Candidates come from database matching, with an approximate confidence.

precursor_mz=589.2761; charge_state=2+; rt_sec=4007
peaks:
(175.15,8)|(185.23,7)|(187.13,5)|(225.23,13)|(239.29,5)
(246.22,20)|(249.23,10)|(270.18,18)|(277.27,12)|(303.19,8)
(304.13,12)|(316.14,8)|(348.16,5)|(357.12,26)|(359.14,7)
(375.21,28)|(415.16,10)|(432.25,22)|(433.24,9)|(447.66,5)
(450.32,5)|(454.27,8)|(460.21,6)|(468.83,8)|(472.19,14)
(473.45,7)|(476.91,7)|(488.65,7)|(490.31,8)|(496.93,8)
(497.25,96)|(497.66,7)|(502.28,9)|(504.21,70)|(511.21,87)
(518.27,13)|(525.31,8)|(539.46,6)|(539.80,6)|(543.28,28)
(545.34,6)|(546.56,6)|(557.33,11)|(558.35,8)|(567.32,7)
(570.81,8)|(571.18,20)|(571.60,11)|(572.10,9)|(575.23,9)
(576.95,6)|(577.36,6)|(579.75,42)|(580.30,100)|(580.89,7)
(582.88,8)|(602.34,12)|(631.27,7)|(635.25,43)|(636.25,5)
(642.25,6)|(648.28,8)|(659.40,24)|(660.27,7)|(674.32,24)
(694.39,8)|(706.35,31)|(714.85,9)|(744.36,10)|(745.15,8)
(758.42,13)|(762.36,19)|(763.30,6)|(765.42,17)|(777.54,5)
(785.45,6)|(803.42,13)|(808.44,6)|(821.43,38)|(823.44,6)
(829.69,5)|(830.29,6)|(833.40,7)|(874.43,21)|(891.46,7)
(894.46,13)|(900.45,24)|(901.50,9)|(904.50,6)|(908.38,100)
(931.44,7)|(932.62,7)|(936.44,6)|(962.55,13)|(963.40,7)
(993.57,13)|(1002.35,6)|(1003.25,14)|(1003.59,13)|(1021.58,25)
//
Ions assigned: 175.15 [y1], 270.18 [b3], 304.13 [y2], 357.12 [b4], 375.21 [y3], 454.27 [b5-18], 472.19 [b5], 504.21 [y4], 511.21 [y9^2], 525.31 [b6-18], 543.28 [b6], 580.30 [p-18^2], 635.25 [y5], 636.25 [y5 isotope], 674.32 [b7], 706.35 [y6], 785.45 [b8-18], 803.42 [b8], 821.43 [y7], 874.43 [b9], 908.38 [y8], 1021.58 [y9]
Proposed sequence: GVLSDAMEAER (0.99)
Modified residues: none
Elemental formula: C47H80N14O19S
Calculated monoisotopic mass: 1176.5445 Da
Mass error: -5.8 ppm
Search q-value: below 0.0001
Order taken from the database: G1-V2

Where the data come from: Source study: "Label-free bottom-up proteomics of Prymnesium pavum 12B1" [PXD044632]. Species: Prymnesium parvum. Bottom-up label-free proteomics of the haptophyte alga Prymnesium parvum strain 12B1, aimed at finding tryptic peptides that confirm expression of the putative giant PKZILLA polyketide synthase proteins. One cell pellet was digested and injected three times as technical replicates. Sample conditions: strain: 12B1; material: lyophilized cell pellet; extract: tryptic peptides (urea/SDS lysate). Enzymatic digestion was performed using trypsin. Spectra were acquired by CID fragmentation; the instrument was Orbitrap Fusion. Fragment masses are of low resolution, good to about 0.5 m/z.